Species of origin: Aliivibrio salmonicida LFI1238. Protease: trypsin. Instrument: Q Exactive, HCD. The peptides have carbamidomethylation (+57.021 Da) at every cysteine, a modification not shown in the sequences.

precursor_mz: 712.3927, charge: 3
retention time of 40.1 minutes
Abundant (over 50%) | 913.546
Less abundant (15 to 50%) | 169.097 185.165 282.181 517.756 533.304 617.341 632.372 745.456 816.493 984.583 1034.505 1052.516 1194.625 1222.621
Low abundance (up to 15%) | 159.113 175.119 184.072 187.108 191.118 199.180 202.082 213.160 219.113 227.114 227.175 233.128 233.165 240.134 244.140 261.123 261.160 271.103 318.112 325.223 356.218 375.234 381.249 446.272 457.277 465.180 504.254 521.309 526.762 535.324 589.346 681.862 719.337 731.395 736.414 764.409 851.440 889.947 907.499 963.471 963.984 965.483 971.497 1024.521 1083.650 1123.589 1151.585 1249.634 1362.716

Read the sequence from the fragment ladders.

Neutral precursor mass: 2134.156 Da, from m/z 712.3927 at charge 3+.

From the C-terminus, the y series, with water plus one proton (19.018) as its origin:
y1 175.119: +156.101 = R
y3 375.234: +200.115 = a gap, perhaps L/I + S, or T + V
y4 446.272: +71.038 = A
y5 533.304: +87.032 = S
y6 632.372: +99.068 = V
y7 745.456: +113.084 = L/I
y8 816.493: +71.037 = A
y9 913.546: +97.053 = P
y10 984.583: +71.037 = A
y11 1083.650: +99.067 = V
Delta (MH+ - last y): 1051.51 = residues left unassigned

b ladder, starting at 1.007 for a proton, read from the N-terminus:
b2 244.140: +243.133 = a gap, perhaps D + K, or R + S
b4 504.254: +260.114 = a gap, perhaps L/I + M(+15.99), or P + Y
b5 617.341: +113.087 = L/I
b6 764.409: +147.068 = F
b7 851.440: +87.031 = S
b8 965.483: +114.043 = N
b9 1052.516: +87.033 = S
b10 1151.585: +99.069 = V
b11 1222.621: +71.036 = A

So far the sequence reads [243.133 Da][260.114 Da]LFSNSVAPALVSA[200.115 Da]R, with masses in place of the unread parts. Each L may be isoleucine.

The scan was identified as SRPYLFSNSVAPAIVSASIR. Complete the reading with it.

243.133 = SR (calculated 243.133)
260.114 = PY (calculated 260.116)
200.115 = SI (calculated 200.116)
Calculated mass 2134.153 Da; observed 2134.156 Da.

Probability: 0.99
Ion assignments: int SV-CO 159.113, int AP 169.097, y1 175.119, int SN-H2O 184.072, int IV-CO 185.165, int SV 187.108, int SN 202.082, int IV 213.160, b2-NH3 227.114, int PY-CO 233.128, int LF-CO 233.165, int APA 240.134, b2 244.140, int PY 261.123, int LF 261.160, int PAI 282.181, y3 375.234, int PAIV 381.249, y4 446.272, y9++ 457.277, b4 504.254, b9-H2O++ 517.756, b9++ 526.762, y5 533.304, a5 589.346, b5 617.341, y6 632.372, a6 736.414, y7 745.456, b6 764.409, y8 816.493, b7 851.440, y9 913.546, b8 965.483, y10 984.583, a9 1024.521, b9-H2O 1034.505, b9 1052.516, y11 1083.650, a10 1123.589, b10 1151.585, a11 1194.625, b11 1222.621